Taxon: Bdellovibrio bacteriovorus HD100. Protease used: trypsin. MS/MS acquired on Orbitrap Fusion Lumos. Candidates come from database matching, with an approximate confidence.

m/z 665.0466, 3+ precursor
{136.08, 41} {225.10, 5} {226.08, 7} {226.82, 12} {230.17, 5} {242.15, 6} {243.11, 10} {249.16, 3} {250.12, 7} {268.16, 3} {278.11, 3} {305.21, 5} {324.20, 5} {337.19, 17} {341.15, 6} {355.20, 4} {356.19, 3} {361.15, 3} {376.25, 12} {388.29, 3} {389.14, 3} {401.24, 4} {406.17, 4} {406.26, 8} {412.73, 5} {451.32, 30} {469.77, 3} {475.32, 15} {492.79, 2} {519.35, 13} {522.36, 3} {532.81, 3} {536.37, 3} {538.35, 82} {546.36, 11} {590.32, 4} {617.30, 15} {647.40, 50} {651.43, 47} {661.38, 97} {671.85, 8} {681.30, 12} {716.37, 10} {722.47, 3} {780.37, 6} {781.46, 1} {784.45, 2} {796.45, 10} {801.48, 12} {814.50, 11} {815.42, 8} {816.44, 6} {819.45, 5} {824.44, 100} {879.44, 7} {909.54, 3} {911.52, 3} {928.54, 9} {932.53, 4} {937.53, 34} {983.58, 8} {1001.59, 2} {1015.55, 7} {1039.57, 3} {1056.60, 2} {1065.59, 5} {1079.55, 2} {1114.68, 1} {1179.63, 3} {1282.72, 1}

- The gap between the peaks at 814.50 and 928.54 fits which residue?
  The gap is 114.04, which matches asparagine (N), residue mass 114.04.

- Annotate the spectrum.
  824.44: b5, 661.38: b4, 538.35: y2, 651.43: y3, 136.08: immonium Y, 937.53: b6, 451.32: y1, 475.32: b2, 376.25: b1, 814.50: y4, 546.36: b3, 243.11: internal QN, 796.45: a5, 928.54: y5, 250.12: internal NY-CO, 242.15: internal IQ, 1065.59: b7, 305.21: whole tag, 406.17: internal QNY, 1179.63: b8, 278.11: internal NY, 356.19: internal IQN, 909.54: a6, 1039.57: y6-NH3, 911.52: y5-NH3, 1056.60: y6

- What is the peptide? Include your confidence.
  [TMTpro]-AVADYIQNYLSK[TMTpro]
Conf.: 99%

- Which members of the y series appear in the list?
  y1, y2, y3, y4, y5 and y6.